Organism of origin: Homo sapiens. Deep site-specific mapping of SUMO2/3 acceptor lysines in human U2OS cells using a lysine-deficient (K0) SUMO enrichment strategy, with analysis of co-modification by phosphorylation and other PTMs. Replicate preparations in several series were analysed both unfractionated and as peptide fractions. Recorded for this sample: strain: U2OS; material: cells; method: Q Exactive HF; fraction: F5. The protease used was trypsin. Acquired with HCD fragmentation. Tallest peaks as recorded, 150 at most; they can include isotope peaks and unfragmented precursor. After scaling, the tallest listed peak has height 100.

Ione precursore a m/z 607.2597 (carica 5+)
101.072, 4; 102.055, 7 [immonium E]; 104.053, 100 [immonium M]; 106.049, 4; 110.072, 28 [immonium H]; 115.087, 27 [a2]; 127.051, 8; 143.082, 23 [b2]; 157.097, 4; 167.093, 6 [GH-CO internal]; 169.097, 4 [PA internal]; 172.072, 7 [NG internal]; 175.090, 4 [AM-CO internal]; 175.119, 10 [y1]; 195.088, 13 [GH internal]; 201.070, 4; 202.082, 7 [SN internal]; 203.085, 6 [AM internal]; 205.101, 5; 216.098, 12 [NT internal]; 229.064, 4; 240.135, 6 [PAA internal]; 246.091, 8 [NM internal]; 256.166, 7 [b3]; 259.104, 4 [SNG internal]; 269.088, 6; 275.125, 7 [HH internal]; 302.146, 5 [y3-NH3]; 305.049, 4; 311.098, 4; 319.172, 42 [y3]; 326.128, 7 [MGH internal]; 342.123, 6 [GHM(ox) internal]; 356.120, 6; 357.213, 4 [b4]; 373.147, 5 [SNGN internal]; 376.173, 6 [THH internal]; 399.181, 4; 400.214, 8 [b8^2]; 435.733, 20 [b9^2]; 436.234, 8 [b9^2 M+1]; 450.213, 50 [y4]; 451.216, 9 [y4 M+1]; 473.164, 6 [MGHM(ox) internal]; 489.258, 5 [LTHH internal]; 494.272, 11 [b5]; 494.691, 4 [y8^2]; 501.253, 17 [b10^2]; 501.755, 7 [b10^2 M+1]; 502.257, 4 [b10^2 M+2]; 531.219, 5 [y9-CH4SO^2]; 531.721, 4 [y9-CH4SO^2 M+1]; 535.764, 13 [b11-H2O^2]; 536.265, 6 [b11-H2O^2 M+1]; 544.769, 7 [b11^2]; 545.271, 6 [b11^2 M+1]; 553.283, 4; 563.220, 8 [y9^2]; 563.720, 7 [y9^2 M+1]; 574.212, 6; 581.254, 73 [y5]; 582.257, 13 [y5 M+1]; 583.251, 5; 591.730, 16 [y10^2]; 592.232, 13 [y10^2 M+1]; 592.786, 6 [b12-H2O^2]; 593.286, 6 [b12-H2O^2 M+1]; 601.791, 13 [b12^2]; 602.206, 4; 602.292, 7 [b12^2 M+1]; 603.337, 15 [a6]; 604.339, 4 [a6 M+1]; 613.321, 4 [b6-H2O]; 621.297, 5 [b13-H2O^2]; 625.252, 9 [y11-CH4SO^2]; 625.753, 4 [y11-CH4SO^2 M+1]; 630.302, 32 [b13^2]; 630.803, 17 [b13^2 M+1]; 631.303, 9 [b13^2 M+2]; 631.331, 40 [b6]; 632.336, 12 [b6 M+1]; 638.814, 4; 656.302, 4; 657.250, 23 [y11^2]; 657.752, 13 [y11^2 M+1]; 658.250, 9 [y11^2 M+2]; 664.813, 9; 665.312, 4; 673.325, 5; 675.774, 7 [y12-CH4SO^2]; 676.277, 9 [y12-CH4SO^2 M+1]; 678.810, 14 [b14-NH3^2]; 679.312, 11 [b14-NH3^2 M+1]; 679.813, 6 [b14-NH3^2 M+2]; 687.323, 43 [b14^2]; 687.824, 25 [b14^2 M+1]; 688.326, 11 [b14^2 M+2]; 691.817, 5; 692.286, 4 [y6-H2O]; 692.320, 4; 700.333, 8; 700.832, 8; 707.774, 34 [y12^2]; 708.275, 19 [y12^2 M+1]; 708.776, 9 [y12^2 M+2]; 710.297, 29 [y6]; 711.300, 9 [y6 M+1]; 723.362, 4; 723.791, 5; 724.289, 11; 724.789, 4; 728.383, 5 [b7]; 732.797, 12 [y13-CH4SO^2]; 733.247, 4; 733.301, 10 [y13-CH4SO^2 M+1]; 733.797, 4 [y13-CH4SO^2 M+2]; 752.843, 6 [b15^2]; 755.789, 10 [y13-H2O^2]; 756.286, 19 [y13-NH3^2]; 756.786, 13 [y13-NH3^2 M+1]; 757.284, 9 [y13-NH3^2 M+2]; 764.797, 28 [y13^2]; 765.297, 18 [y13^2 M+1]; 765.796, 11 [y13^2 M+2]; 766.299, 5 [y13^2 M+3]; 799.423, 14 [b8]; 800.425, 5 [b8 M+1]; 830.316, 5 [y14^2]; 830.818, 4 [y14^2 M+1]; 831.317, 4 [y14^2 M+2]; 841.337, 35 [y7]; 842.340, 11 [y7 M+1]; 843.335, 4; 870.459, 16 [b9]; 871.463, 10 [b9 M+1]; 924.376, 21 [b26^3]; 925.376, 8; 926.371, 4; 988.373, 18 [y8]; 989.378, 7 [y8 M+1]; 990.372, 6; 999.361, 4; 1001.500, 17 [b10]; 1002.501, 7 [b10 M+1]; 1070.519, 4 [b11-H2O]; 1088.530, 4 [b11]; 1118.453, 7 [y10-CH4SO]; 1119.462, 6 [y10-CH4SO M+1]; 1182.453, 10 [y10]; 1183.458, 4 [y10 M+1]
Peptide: AALTHHPAAMSNGNMNTMGHM(ox)MEMMGSR
How sure: near certain, 98%
Also possible: none found
Mods: oxidation on M21
Chemical formula: C119H194N40O39S7
Matched intensity: 89%
Protein: Cyclic AMP-responsive element-binding protein 5 (CREB5, Q02930)
Residues: 238-265
Protein's organism: Homo sapiens
Residues whose order the peaks leave open: none